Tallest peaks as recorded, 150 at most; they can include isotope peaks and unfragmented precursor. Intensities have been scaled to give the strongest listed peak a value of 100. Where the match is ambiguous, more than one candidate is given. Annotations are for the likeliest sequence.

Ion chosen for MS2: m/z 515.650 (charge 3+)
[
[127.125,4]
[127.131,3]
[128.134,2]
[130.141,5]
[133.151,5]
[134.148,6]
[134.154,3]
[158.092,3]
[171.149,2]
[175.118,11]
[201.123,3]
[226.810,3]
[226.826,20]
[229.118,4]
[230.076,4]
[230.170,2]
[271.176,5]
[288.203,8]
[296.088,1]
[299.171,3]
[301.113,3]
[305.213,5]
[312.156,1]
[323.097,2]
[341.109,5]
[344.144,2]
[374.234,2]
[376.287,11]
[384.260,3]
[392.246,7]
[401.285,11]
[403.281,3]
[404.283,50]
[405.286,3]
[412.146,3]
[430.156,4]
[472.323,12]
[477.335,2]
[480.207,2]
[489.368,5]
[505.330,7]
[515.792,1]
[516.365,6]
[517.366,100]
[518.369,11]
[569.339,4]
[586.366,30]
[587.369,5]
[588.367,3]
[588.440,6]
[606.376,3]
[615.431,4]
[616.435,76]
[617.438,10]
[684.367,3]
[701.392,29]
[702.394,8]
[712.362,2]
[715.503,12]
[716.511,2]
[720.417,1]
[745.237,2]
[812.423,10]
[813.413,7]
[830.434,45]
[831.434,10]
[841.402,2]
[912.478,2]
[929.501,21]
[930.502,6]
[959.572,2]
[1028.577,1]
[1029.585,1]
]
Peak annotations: y1 +R at 175.12, y2 +L at 288.20, y3 +L at 401.29, y4 +A at 472.32, y5 +N at 586.37, y6 +D at 701.39, y7 +E at 830.43, y8 +V at 929.50, y9 +V at 1028.58, b1 +(+304.21)-V at 404.28, b2 +L at 517.37, b3 +V at 616.44, b4 +V at 715.50, b6 +ED at 959.57, y1-17 at 158.09, y2-17 at 271.18, y3-17 at 384.26, y5-17 at 569.34, y6-17 at 684.37, y7-18 at 812.42, y7-17 at 813.41, y8-17 at 912.48, a1 at 376.29, a2 at 489.37, a3 at 588.44, internal VE-28 at 201.12, internal VE at 229.12, internal DN at 230.08, internal NAL at 299.17, internal DNA at 301.11, internal VED at 344.14, internal EDNA at 430.16, tag ion at 305.21, reporter at 127.13, reporter at 127.13, reporter at 128.13, reporter at 130.14, reporter at 133.15, reporter at 134.15, reporter at 134.15, b1 isotope at 405.29, b2 isotope at 518.37, y5 isotope at 587.37, y5 2nd isotope at 588.37, b3 isotope at 617.44, y6 isotope at 702.39, b4 isotope at 716.51, y7 isotope at 831.43, y8 isotope at 930.50, y9 isotope at 1029.59
Candidate sequences:
- (+304.21)-VLVVEDNALLR - 99%
Mods: a TMTpro tag on the N-terminus | Chemical formula: C63[13C]7H122N16[15N]2O20 | Theoretical neutral mass: 1543.9258 Da | Share of listed intensity explained: 88% | Cleavages seen: 10 of 10 | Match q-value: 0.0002

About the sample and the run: Protease used: trypsin. The spectra were recorded on Orbitrap Fusion Lumos.